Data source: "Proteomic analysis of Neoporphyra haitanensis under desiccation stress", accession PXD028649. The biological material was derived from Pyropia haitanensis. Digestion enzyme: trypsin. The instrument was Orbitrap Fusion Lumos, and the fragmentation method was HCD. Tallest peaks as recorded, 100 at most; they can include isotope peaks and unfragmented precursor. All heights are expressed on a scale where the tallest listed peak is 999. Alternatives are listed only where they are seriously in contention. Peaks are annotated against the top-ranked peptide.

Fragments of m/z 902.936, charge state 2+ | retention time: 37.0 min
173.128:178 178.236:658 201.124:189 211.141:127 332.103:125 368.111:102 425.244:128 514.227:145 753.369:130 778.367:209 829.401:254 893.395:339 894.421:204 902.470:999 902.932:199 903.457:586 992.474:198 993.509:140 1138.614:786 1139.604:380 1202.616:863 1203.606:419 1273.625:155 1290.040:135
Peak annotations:
778.367  y(8)
893.395  y(9) +D
992.474  y(10) +V
1202.616  y(12) +PL
1273.625  y(13) +A
201.124  b(2) +SL
829.401  y(9)-CH4SO
173.128  a(2)
894.421  prec-NH3++
902.932  prec++
Candidate sequences:
- SLEDSAPLVDAAADM[Oxidation]GVK (0.90)
Modifications: oxidation on M15
Formula: C75H125N19O30S
Theoretical neutral mass: 1803.8560 Da
Matched intensity: 36%
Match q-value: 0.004
Source protein: Uncharacterized protein (I4F81_000227, A0ACC3BI61)
Location: 437-454